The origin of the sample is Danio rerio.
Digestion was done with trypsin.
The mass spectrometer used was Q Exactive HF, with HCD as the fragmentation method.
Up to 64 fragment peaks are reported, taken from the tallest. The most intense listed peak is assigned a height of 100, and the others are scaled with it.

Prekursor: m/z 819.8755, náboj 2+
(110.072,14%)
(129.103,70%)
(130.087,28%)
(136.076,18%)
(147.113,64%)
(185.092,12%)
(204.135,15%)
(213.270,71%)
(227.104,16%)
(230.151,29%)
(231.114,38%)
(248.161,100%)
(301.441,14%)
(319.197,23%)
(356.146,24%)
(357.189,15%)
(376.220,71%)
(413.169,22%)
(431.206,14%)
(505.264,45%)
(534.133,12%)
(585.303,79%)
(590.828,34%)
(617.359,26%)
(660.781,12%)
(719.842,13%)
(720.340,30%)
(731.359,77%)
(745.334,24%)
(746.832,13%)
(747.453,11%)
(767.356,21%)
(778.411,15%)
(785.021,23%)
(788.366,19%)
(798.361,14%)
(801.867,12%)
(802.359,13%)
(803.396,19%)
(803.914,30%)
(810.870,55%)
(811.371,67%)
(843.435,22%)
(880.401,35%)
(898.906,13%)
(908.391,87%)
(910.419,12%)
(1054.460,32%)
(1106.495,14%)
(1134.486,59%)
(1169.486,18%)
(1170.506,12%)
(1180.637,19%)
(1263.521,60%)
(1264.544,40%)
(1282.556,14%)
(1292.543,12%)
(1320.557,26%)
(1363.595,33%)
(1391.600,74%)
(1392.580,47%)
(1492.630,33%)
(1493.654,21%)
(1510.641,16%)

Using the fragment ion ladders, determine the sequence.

Neutral precursor mass: 1637.736 Da, from m/z 819.8755 at charge 2+.

y-ion ladder, read starting at the C-terminus, from H2O plus a proton (19.018):
y1 147.113: +128.095 = K
y2 248.161: +101.048 = T
y3 319.197: +71.036 = A
y4 376.220: +57.023 = G
y5 505.264: +129.044 = E
y7 731.359: +226.095 = tentatively E + P, order unknown
y9 1054.460: +323.101 = tentatively C(+57.02) + Y, order unknown
y10 1169.486: +115.026 = D
y11 1282.556: +113.070 = L/I
From the last y ion up to MH+: 356.19 = an unassigned stretch

b ions read from the N-terminal end; the starting point is a proton (1.007):
b? 357.189: +356.182 = an unassigned stretch
b? 585.303: +228.114 = tentatively D + L/I, or E + V, order unknown
b? 745.334: +160.031 = C(+57.02)
b? 908.391: +163.057 = Y
b? 1134.486: +226.095 = tentatively E + P, order unknown
b? 1263.521: +129.035 = E
b? 1320.557: +57.036 = G
b? 1391.600: +71.043 = A
b? 1492.630: +101.030 = T
MH+ - H2O - last b ion: 128.10 = K

These steps get as far as [356.182 Da]LDC(cam)Y[226.095 Da]EGATK, leaving the gaps open. Each L may be isoleucine.

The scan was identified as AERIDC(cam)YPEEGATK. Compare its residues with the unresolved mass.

356.182 Da is AER, whose residues add up to 356.181.
226.095 Da is PE, whose residues add up to 226.095.
The whole peptide comes to 1637.736 Da, against 1637.736 measured.

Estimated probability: 99%
Peak labels: 248.161 (y(2)), 908.391 (b(7)), 585.303 (b(5)), 731.359 (y(7)), 1391.600 (b(12)), 376.220 (y(4)), 129.103 (y(1)-H2O), 811.371 (p-NH3 2+), 147.113 (y(1)), 1263.521 (b(10)), 1134.486 (b(9)), 810.870 (p-H2O 2+), 505.264 (y(5)), 1264.544 (y(11)-H2O), 880.401 (a(7)), 1492.630 (b(13)), 1363.595 (a(12)), 1054.460 (y(9)), 230.151 (y(2)-H2O), 130.087 (y(1)-NH3), 1320.557 (b(11)), 745.334 (b(6)), 356.146 (int PEE), 319.197 (y(3)), 413.169 (int PEEG), 136.076 (Y immonium), 1169.486 (y(10)), 227.104 (int PE), 357.189 (b(3)), 1106.495 (a(9)), 1282.556 (y(11)), 719.842 (y(12) 2+), 746.832 (b(13) 2+), 660.781 (b(11) 2+)